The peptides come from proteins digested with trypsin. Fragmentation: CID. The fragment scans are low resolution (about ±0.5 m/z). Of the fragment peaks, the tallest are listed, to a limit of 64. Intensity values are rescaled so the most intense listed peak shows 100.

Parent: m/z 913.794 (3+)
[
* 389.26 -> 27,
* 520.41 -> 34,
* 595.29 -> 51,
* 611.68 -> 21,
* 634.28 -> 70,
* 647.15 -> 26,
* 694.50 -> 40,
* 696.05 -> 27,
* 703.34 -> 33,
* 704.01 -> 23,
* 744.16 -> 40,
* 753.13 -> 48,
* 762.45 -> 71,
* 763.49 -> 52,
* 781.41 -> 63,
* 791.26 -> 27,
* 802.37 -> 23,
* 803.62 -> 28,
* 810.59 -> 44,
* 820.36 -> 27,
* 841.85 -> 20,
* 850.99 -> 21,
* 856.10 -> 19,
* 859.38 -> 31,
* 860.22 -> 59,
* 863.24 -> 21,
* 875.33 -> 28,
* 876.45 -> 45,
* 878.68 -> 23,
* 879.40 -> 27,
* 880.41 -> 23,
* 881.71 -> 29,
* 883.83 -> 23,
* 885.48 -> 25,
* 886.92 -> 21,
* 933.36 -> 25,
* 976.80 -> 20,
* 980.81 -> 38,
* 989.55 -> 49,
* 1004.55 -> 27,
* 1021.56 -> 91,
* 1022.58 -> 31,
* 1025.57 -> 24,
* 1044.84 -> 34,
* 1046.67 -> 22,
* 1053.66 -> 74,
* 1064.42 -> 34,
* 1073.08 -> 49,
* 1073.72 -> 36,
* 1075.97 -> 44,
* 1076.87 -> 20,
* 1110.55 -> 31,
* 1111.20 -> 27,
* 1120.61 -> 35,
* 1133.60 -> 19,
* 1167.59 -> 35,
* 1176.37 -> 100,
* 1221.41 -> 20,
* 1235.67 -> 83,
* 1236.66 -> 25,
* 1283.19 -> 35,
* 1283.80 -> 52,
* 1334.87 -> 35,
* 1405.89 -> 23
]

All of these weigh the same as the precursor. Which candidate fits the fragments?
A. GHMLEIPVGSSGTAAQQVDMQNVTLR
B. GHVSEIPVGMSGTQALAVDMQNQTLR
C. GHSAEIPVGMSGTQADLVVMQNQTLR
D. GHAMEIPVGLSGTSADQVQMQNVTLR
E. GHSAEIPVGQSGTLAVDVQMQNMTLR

The answer is E, GHSAEIPVGQSGTLAVDVQMQNMTLR. Matched b and y ions: 8 for A, 5 for B, 8 for C, 5 for D and 24 for E.

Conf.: secure
Fragment ions: y3 (389.26); y4 (520.41); b6 (595.29); b13(2+) (611.68); y5 (634.28); b15(2+) or y12(2+) (703.34); b16(2+) (753.13); y6 (762.45); y14(2+) or b17(2+) (810.59); b18-H2O(2+) (850.99); b18(2+) (860.22); b20(2+) (989.55); y8-NH3 (1004.55); y8 (1021.56); y8 13C (1022.58); b21(2+) (1053.66); y20(2+) (1073.08); b22(2+) (1110.55); y9 or b12 (1120.61); b23(2+) (1176.37); y10 (1235.67); y10 13C (1236.66); b25(2+) (1283.19); y11 or b14 (1334.87); y12 or b15 (1405.89)